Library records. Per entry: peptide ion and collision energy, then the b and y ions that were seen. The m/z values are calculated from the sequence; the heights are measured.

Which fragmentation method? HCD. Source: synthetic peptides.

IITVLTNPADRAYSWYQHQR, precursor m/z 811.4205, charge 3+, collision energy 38
mz:175.12 | y:47 | ann:y1; mz:227.18 | y:71 | ann:b2; mz:303.18 | y:11 | ann:y2; mz:328.22 | y:37 | ann:b3; mz:366.18 | y:2 | ann:y5++;
mz:427.29 | y:8 | ann:b4; mz:440.24 | y:22 | ann:y3; mz:568.30 | y:12 | ann:y4; mz:697.84 | y:100 | ann:y10++; mz:731.36 | y:19 | ann:y5;
mz:839.40 | y:65 | ann:y13++; mz:896.42 | y:33 | ann:y14++; mz:917.44 | y:16 | ann:y6; mz:946.94 | y:72 | ann:y15++; mz:1003.48 | y:70 | ann:y16++;
mz:1004.47 | y:62 | ann:y7; mz:1053.02 | y:33 | ann:y17++; mz:1103.54 | y:88 | ann:y18++; mz:1160.09 | y:10 | ann:y19++; mz:1167.53 | y:12 | ann:y8;
mz:1238.57 | y:20 | ann:y9

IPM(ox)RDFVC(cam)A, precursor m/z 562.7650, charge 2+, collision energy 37
mz:211.14 | y:3 | ann:b2; mz:250.09 | y:100 | ann:y2; mz:315.16 | y:3 | ann:b5++; mz:349.15 | y:3 | ann:y3; mz:388.69 | y:5 | ann:b6++;
mz:438.23 | y:1 | ann:b7++; mz:506.22 | y:17 | ann:y8++; mz:514.28 | y:1 | ann:b4; mz:629.31 | y:8 | ann:b5; mz:767.35 | y:9 | ann:y6;
mz:776.38 | y:21 | ann:b6; mz:875.44 | y:20 | ann:b7; mz:914.39 | y:11 | ann:y7; mz:1011.44 | y:18 | ann:y8; mz:1035.47 | y:1 | ann:b8

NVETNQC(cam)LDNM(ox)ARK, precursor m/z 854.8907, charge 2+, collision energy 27
mz:147.11 | y:3 | ann:y1; mz:214.12 | y:47 | ann:b2; mz:303.21 | y:7 | ann:y2; mz:343.16 | y:31 | ann:b3; mz:374.25 | y:7 | ann:y3;
mz:444.21 | y:16 | ann:b4; mz:521.29 | y:7 | ann:y4; mz:558.25 | y:9 | ann:b5; mz:576.27 | y:2 | ann:y9++; mz:633.29 | y:12 | ann:y10++;
mz:635.33 | y:59 | ann:y5; mz:683.81 | y:68 | ann:y11++; mz:686.31 | y:13 | ann:b6; mz:748.34 | y:100 | ann:y12++; mz:750.36 | y:28 | ann:y6;
mz:781.84 | y:9 | ann:b13++; mz:797.87 | y:18 | ann:y13++; mz:863.44 | y:22 | ann:y7; mz:1023.47 | y:41 | ann:y8; mz:1074.45 | y:19 | ann:b9;
mz:1151.53 | y:18 | ann:y9; mz:1265.57 | y:26 | ann:y10; mz:1366.62 | y:23 | ann:y11; mz:1495.66 | y:13 | ann:y12

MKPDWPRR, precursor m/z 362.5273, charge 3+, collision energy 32
mz:175.12 | y:44 | ann:y1; mz:214.64 | y:7 | ann:y3++; mz:260.14 | y:1 | ann:b2; mz:307.68 | y:100 | ann:y4++; mz:365.19 | y:5 | ann:y5++;
mz:413.72 | y:62 | ann:y6++; mz:428.27 | y:11 | ann:y3; mz:477.77 | y:5 | ann:y7++; mz:614.35 | y:7 | ann:y4; mz:729.38 | y:3 | ann:y5

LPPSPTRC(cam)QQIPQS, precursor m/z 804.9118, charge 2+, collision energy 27
mz:211.14 | y:11 | ann:b2; mz:234.11 | y:2 | ann:y2; mz:331.16 | y:100 | ann:y3; mz:395.23 | y:3 | ann:b4; mz:444.25 | y:5 | ann:y4;
mz:583.29 | y:18 | ann:b10++; mz:639.83 | y:20 | ann:b11++; mz:688.36 | y:4 | ann:b12++; mz:699.84 | y:8 | ann:y12++; mz:748.37 | y:41 | ann:y13++;
mz:749.43 | y:1 | ann:b7; mz:752.39 | y:9 | ann:b13++; mz:1037.52 | y:2 | ann:b9; mz:1165.58 | y:11 | ann:b10; mz:1214.59 | y:5 | ann:y10;
mz:1278.66 | y:84 | ann:b11; mz:1301.63 | y:2 | ann:y11; mz:1398.68 | y:22 | ann:y12